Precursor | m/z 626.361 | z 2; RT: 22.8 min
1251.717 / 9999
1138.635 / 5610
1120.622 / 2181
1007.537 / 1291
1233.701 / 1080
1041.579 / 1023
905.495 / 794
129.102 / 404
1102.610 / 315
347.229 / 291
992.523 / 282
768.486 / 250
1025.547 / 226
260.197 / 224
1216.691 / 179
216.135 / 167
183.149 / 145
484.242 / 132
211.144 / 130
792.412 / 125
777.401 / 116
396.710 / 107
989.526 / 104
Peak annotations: 260.197 (y2 +KL); 347.229 (y3 +S); 768.486 (y6 +RHK); 1041.579 (y9 +SAD); 1138.635 (y10 +P); 211.144 (b2 +IP); 484.242 (b5 +SAD); 777.401 (b7 +RH); 905.495 (b8 +K); 992.523 (b9 +S); 1120.622 (b10 +K); 1102.610 (b10-H2O); 183.149 (a2); 1251.717 (precursor); 216.135 (internal KS)
Best candidate: IPSADRHKSKL
Confidence in the match: very high
Modifications: none
Intensity explained: 86%
Bond coverage: 7 of 10
Protein's organism: Homo sapiens
Measured neutral mass: 1250.707 Da
Residues whose order the peaks leave open: S3-D5, R6-H7

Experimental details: The sample originates from Homo sapiens. The sample: material: lung tumor tissue; clinical group: non-small cell lung carcinoma; extract: MHC class I immunoprecipitation (W6/32), eluted peptides. No protease digestion was performed before the peptides were measured. The instrument used was orbitrap.